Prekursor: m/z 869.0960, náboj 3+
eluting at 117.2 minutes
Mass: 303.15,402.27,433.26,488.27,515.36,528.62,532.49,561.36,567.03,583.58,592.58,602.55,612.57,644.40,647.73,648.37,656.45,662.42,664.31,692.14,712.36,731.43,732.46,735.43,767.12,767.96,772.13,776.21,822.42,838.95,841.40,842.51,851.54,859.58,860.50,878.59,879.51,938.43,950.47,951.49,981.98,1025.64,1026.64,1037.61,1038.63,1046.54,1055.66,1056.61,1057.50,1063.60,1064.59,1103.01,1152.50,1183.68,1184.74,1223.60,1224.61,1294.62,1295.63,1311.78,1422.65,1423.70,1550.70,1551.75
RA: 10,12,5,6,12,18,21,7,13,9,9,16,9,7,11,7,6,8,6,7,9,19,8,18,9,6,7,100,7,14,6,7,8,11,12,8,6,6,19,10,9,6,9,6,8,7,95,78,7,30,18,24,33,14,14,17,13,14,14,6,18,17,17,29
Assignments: 303.15 is y2; 402.27 is y3; 515.36 is y4; 644.40 is y5; 731.43 is y6; 859.58 is y7; 1055.66 is y9; 528.62 is y9(2+); 1183.68 is y10; 592.58 is y10(2+); 1311.78 is y11; 656.45 is y11(2+); 692.14 is y12(2+); 772.13 is y13(2+); 664.31 is b4; 735.43 is b5; 822.42 is b6; 950.47 is b7; 1063.60 is b8; 532.49 is b8(2+); 1223.60 is b9; 1294.62 is b10; 1422.65 is b11; 1550.70 is b12; 776.21 is b12(2+); 1103.01 is b18(2+); 1152.50 is b19(2+); 841.40 is y7-H2O; 842.51 is y7-NH3; 1038.63 is y9-NH3; 583.58 is y10-H2O(2+); 767.12 is b12-H2O(2+); 732.46 is y6 M+1; 951.49 is b7 M+1; 1056.61 is y9 M+1; 1064.59 is b8 M+1; 1224.61 is b9 M+1; 1295.63 is b10 M+1; 1423.70 is b11 M+1
Hits:
  (tmt)-MGDMASQLC(cam)AQQPVQSELVQR, probability 0.99
PTMs: a TMT 6/10/11-plex tag on the N-terminus and carbamidomethylation on C9
Elemental formula: C104[13C]4H182N31[15N]O36S3
Calculated monoisotopic mass: 2604.2661 Da
Precursor mass error: +0.0 ppm
Backbone bonds with an ion: 15 of 20
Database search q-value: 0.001
Stretches of unproven order: M1-M4, P13-V14, Q20-R21

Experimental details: Derived from Homo sapiens. The sample: run type: fraction series; strain: Jurkat; material: cells; health: T-cell acute lymphoblastic leukemia cell line; time: 4 hours; tmt channels: vehicle (DMSO) x3, ALV1 1 µM, ALV2 1 µM; fraction: 10. The digesting enzyme was trypsin. The measurements used Orbitrap Fusion Lumos as the mass spectrometer and CID for fragmentation. Expect fragment mass errors of up to 0.5 m/z.